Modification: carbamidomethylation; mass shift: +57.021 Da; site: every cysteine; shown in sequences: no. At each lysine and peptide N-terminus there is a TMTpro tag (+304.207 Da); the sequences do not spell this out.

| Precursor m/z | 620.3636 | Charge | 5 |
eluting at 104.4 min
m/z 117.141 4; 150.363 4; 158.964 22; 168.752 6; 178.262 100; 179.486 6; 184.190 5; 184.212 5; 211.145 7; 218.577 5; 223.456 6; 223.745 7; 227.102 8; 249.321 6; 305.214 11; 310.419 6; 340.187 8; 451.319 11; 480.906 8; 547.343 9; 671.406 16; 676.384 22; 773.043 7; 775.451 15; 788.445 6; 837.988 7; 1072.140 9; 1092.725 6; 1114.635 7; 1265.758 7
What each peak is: [(451.319, "y1"), (671.406, "y3"), (788.445, "y8^2"), (837.988, "y9^2"), (547.343, "b2"), (676.384, "b3"), (775.451, "b4"), (1114.635, "b7"), (340.187, "PEL internal"), (305.214, "cleaved tag")]
Best hit: IEEVPELPLVVEDKVEGYK (0.90)
Modified residues: only the fixed ones; Bond coverage: 8 of 18; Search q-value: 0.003; Organism: Mus musculus; Residues whose order the peaks leave open: I1-E2, P5-L7, P8-V10, E12-E16, G17-Y18

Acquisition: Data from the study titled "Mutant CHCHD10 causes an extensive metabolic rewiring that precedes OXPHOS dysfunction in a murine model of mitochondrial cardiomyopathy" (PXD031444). Sample organism: Mus musculus. Recorded for this sample: material: heart. For digestion, trypsin was used. The fragmentation method was HCD, and the measurements were made on Orbitrap Fusion Lumos.